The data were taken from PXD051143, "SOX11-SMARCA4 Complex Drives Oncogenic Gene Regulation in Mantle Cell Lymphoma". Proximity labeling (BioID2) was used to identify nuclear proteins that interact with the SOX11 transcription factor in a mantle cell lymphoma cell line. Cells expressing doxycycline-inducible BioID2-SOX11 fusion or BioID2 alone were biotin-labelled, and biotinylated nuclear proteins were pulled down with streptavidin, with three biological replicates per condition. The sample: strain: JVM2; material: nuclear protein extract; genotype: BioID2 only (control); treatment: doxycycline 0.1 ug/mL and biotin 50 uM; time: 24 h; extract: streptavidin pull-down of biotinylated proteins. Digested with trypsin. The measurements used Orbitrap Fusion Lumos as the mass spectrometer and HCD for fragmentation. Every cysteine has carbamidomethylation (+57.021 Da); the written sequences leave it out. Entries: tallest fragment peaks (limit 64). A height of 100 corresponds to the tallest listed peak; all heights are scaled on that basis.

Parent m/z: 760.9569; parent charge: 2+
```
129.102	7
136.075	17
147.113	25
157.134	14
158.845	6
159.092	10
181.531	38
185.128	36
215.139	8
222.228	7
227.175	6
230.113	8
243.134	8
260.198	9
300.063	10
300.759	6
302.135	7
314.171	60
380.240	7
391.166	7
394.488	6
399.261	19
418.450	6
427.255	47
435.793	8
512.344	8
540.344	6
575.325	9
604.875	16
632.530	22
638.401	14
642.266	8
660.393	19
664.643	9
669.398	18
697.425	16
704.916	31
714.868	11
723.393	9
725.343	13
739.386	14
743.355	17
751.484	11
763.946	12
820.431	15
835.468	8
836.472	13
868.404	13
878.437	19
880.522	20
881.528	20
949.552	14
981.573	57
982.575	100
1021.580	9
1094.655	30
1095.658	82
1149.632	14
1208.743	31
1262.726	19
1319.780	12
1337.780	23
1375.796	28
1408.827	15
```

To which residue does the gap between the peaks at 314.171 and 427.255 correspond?
Peak-to-peak difference 113.084; matches leucine or isoleucine (L/I), residue mass 113.084.

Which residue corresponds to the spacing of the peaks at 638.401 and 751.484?
The match is leucine or isoleucine (L/I): gap 113.083, residue mass 113.084.

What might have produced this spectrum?
IAELLTELHQLIK
How sure: very high

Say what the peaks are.
314.171 (b3), 981.573 (y8), 427.255 (b4), 185.128 (b2), 1094.655 (y9), 147.113 (y1), 881.528 (y7 isotope), 880.522 (y7), 399.261 (a4), 157.134 (a2), 638.401 (y5), 751.484 (y6), 260.198 (y2), 512.344 (a5), 129.102 (y1-H2O), 540.344 (b5)

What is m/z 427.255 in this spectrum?
What appears at m/z 427.255 is b4, namely the first 4 residues (IAEL), charge 1+.